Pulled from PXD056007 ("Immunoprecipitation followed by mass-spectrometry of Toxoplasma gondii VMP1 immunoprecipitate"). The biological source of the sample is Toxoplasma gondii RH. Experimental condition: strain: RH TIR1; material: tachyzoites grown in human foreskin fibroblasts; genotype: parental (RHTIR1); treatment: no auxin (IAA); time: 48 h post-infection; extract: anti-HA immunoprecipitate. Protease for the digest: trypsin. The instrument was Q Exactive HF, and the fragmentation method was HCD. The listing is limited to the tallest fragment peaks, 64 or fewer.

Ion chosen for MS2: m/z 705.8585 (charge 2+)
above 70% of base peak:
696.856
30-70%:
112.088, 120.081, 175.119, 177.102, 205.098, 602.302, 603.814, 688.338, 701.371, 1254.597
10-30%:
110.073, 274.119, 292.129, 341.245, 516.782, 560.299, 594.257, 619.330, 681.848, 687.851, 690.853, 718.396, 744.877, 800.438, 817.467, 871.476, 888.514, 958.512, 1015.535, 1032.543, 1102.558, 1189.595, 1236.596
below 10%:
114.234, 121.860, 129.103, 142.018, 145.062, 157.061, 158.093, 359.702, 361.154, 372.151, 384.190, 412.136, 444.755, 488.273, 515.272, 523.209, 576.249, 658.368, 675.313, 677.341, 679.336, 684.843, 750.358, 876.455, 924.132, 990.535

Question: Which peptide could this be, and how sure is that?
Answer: GFSSGSAVVSGGSRR
ID confidence: 99%

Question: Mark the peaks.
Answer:
parent-H2O++ 696.856
y1 175.119
y7-NH3 701.371
y6-NH3 602.302
a2 177.102
y13++ 603.814
b2 205.098
Imm-F 120.081
Imm-R-NH3 112.088
b14 1236.596
y7 718.396
y6 619.330
y12++ 560.299
y8-NH3 800.438
y11++ 516.782
y8 817.467
y13-NH3 1189.595
y11-NH3 1015.535
y12-NH3 1102.558
y10-NH3 958.512
b3 292.129
y11 1032.543
b3-H2O 274.119
y9-NH3 871.476
b7 594.257
y9 888.514
y7++ 359.702
b8-H2O 675.313
b4-H2O 361.154
y5-NH3 515.272
y10++ 488.273
internal SG 145.062
y1-NH3 158.093
b7-H2O 576.249
y9++ 444.755
y14++ 677.341
b6 523.209

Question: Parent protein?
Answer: Keratin, type II cytoskeletal 2 epidermal (KRT2, P35908, Homo sapiens), residues 21 to 35.

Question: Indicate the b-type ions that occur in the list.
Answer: b2, b3, b6, b7 and b14.

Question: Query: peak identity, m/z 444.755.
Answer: What appears at m/z 444.755 is y9++, namely the last 9 residues (AVVSGGSRR), charge 2+.

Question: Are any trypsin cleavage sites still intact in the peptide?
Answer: Yes, 1; the enzyme did not cut after R14.